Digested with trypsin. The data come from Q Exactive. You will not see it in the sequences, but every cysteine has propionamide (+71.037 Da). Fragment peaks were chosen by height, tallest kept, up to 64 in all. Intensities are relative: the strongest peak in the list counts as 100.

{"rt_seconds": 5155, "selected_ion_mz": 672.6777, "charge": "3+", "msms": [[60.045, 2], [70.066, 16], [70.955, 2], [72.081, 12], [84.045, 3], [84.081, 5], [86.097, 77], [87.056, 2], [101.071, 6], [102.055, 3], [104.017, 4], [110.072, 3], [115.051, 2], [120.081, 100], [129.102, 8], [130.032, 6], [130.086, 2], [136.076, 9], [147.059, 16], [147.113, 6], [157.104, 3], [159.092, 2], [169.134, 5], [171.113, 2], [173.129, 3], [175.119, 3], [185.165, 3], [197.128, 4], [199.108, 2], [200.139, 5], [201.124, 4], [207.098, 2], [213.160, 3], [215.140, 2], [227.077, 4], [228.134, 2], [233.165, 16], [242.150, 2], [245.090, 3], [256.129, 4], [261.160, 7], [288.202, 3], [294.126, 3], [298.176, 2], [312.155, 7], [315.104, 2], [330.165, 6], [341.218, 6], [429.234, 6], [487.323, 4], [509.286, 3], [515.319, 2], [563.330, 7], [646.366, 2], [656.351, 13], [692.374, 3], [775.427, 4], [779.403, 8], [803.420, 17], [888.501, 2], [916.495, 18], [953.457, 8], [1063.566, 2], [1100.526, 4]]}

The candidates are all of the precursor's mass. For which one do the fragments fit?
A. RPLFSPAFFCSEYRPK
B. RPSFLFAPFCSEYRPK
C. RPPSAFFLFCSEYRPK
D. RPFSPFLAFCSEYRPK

Option C: RPPSAFFLFCSEYRPK.

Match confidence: high
What each peak is: {"147.113": "y1", "563.330": "y4", "692.374": "y5", "779.403": "y6", "953.457": "y7", "1100.526": "y8", "509.286": "b5", "656.351": "b6", "803.420": "b7", "916.495": "b8", "1063.566": "b9", "129.102": "y1-H2O", "130.086": "y1-NH3", "775.427": "a7", "233.165": "FL-CO internal", "256.129": "PSA internal", "261.160": "FL internal", "60.045": "imm. S", "70.066": "imm. P", "84.045": "imm. E-H2O", "84.081": "imm. K-NH3", "86.097": "imm. L/I", "102.055": "imm. E", "120.081": "imm. F", "136.076": "imm. Y"}